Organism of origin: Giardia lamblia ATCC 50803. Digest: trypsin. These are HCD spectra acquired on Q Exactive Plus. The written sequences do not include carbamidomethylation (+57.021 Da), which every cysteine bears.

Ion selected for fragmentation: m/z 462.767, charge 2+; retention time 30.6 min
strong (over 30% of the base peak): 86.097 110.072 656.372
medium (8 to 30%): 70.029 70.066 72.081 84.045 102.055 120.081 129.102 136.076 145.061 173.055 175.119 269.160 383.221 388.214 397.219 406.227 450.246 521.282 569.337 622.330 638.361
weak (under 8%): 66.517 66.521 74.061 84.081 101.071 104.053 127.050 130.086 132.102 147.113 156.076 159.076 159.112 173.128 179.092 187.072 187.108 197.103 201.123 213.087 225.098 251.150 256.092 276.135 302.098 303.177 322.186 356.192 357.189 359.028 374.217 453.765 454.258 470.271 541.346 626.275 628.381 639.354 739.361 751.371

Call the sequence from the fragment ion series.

For the precursor at m/z 462.767 in charge state 2+, the neutral mass is 923.519 Da.

For the y series, read from the C-terminus and start from water plus a proton (19.018):
y1 132.102: +113.084 = L/I
y2 269.160: +137.058 = H
y3 356.192: +87.032 = S
Mass difference, last y ion to MH+: 568.33 = a gap that this step does not resolve

In the b series, reading runs from the N-terminus and begins at a proton (1.007):
b ion 357.189: +356.182 = a gap that this step does not resolve
b ion 470.271: +113.082 = L/I
b ion 569.337: +99.066 = V
b ion 656.372: +87.035 = S
Last b ion to MH+ minus water: 250.14 = a gap that may be H + L/I (this step gives no order)

That gives [356.182 Da]LVSHL; these steps do not settle the rest. I and L are not distinguished.

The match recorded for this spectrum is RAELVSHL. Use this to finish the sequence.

Gap 356.182 -> RAE (356.181)
Its calculated mass is 923.519 Da, and the precursor gives 923.519.

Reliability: 0.95
Ion assignments:
110.072	immonium H
86.097	immonium L/I
656.372	b_6
72.081	immonium V
102.055	immonium E
397.219	b_7^2+
269.160	y_2
638.361	b_6-H2O
569.337	b_5
388.214	b_7-H2O^2+
84.045	immonium E-H2O
225.098	int SH
356.192	y_3
197.103	int SH-CO
453.765	precursor-H2O^2+
628.381	a_6
159.112	int VS-CO
541.346	a_5
251.150	y_2-H2O
357.189	b_3
187.108	int VS
132.102	y_1
470.271	b_4